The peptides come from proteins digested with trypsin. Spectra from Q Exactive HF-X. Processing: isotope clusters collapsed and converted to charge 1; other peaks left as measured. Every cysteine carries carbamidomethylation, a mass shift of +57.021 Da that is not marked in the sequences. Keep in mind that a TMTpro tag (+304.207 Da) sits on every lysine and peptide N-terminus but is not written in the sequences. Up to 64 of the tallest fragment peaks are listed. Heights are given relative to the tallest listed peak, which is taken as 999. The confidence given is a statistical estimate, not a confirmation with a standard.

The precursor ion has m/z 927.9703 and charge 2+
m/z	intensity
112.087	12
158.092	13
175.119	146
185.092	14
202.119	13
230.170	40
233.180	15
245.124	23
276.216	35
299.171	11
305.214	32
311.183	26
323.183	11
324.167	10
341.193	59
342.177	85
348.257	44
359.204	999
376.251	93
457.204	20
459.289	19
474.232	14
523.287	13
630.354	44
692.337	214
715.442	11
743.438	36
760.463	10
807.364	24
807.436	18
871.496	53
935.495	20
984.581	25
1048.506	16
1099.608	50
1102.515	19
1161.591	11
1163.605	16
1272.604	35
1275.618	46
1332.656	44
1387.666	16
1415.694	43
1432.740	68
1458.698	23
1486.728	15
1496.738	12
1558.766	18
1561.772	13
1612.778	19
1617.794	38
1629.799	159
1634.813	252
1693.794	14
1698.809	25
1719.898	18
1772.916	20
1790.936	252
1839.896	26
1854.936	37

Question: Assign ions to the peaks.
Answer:
359.20: y3+
692.34: y6+
175.12: y1+
376.25: b1+
342.18: y3-NH3+
1432.74: b11-CH4SO+
341.19: y3-H2O+
871.50: b6-CH4SO+
1099.61: b8-CH4SO+
630.35: b4-CH4SO+
1332.66: y12+
348.26: a1+
1415.69: y13-CH4SO+
1854.94: parent+
743.44: b5-CH4SO+
305.21: tag ion
984.58: b7-CH4SO+
807.36: y7+
245.12: y2-NH3+
457.20: y4-NH3+
935.50: b6+
459.29: b2-CH4SO+
807.44: b5+
1163.61: b8+
1048.51: y9+
185.09: internal PS
474.23: y4+
158.09: y1-NH3+
523.29: b2+
112.09: imm R-NH3
1496.74: b11+
1161.59: y10+

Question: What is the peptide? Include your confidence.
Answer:
- AM[+15.9949]GNLQIDFADPSR	high, 99%